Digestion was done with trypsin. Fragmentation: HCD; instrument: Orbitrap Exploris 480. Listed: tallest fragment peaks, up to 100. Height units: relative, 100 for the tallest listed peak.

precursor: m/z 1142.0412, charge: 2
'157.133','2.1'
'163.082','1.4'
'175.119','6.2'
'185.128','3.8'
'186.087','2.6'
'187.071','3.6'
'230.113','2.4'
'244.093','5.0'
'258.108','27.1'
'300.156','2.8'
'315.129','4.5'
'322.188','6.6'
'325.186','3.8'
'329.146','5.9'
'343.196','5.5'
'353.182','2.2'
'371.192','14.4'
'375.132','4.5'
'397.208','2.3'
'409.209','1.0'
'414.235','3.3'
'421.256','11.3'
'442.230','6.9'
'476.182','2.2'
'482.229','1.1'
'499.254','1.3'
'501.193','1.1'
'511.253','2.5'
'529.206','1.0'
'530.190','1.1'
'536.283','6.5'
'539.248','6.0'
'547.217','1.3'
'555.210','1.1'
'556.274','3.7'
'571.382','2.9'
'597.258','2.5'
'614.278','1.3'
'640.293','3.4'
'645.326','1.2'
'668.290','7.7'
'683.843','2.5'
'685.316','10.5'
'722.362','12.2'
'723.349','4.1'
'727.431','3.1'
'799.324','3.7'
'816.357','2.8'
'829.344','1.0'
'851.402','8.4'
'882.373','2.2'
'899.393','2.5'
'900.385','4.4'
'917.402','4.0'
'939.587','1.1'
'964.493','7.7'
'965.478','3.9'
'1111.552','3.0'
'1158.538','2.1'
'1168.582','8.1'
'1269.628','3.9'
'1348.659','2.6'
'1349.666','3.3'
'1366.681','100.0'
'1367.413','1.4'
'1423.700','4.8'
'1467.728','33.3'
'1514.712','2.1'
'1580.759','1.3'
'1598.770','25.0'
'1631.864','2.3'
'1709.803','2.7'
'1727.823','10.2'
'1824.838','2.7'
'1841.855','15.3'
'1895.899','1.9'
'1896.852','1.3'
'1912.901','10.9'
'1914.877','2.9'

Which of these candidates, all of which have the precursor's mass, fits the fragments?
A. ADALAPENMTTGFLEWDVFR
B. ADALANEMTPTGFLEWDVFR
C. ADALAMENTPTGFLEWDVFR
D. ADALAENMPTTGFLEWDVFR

Answer: B, ADALANEMTPTGFLEWDVFR.

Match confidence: 99%
Peak labels: 1366.681 y11, 1467.728 y12, 258.108 b3, 1598.770 y13, 1841.855 y15, 371.192 b4, 722.362 y5, 421.256 y3, 1912.901 y16, 685.316 b7, 1727.823 y14, 851.402 y6, 1168.582 y9, 964.493 y7, 668.290 b7-NH3, 442.230 b5, 322.188 y2, 536.283 y4, 175.119 y1, 539.248 b6-NH3, 343.196 a4, 244.093 internal NE, 315.129 internal ANE, 375.132 internal NEM, 900.385 b9-NH3, 917.402 b9, 1269.628 y10, 185.128 internal AL, 556.274 b6, 799.324 b8-NH3, 187.071 b2, 414.235 a5, 1349.666 y11-H2O 13C, 1111.552 y8, 300.156 internal DAL, 816.357 b8, 1824.838 y15-NH3, 1709.803 y14-H2O, 186.087 internal AN, 1348.659 y11-H2O, 899.393 b9-H2O, 683.843 y11^2, 230.113 a3, 476.182 internal NEMT, 353.182 b4-H2O, 157.133 internal AL-CO, 1580.759 y13-H2O, 645.326 internal PTGFLE